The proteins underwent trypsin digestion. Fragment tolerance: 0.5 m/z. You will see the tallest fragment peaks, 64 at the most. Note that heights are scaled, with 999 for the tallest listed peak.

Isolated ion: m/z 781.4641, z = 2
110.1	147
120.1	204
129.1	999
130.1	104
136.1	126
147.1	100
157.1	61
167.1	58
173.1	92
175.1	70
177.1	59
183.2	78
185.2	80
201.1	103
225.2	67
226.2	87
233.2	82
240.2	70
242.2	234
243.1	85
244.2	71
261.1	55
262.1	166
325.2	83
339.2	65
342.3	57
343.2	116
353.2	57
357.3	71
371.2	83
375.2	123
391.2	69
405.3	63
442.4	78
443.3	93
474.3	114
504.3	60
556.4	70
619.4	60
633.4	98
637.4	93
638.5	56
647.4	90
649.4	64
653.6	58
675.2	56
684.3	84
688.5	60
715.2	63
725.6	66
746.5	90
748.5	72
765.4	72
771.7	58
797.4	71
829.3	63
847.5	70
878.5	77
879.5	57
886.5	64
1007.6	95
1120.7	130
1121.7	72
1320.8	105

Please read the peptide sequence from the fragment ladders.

Taking the precursor at m/z 781.4641 with its charge of 2+, we get a neutral mass of 1560.914 Da.

y ions in order from the C-terminus, measured from water plus a proton (19.018):
y1 147.1: +128.1 = K/Q
y2 262.1: +115.0 = D
y3 375.2: +113.1 = L/I
y4 474.3: +99.1 = V
y5 637.4: +163.1 = Y
y6 765.4: +128.0 = K/Q
y7 878.5: +113.1 = L/I
y8 1007.6: +129.1 = E
y9 1120.7: +113.1 = L/I
y11 1320.8: +200.1 = a gap, perhaps A + E, or L/I + S, or T + V
What is left from the last y ion to MH+: 241.1 = a gap, perhaps K/Q + L/I

b series, reading in from the N-terminus, initial value a proton (1.007):
b2 242.2: +241.2 = a gap, perhaps K/Q + L/I
b3 343.2: +101.0 = T
b4 442.4: +99.2 = V
b? 797.4: +355.0 = residues not identified by this step

Sequence with mass gaps: (241.2 Da)TVLEL(K/Q)YVLD(K/Q). Leu and Ile weigh the same, so both are written L.

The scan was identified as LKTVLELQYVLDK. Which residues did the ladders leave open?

241.2 = LK (calculated 241.179)
Peptide mass: 1560.913 Da (calculated).

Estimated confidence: very high
Matched peaks:
- 147.1: y1
- 262.1: y2
- 375.2: y3
- 474.3: y4
- 637.4: y5
- 765.4: y6
- 878.5: y7
- 1007.6: y8
- 504.3: y8^2+
- 1120.7: y9
- 1320.8: y11
- 242.2: b2
- 343.2: b3
- 442.4: b4
- 797.4: b7
- 129.1: y1-H2O
- 357.3: y3-H2O
- 619.4: y5-H2O
- 748.5: y6-NH3
- 225.2: b2-NH3
- 325.2: b3-H2O
- 136.1: Imm-Y
- 1121.7: y9 isotope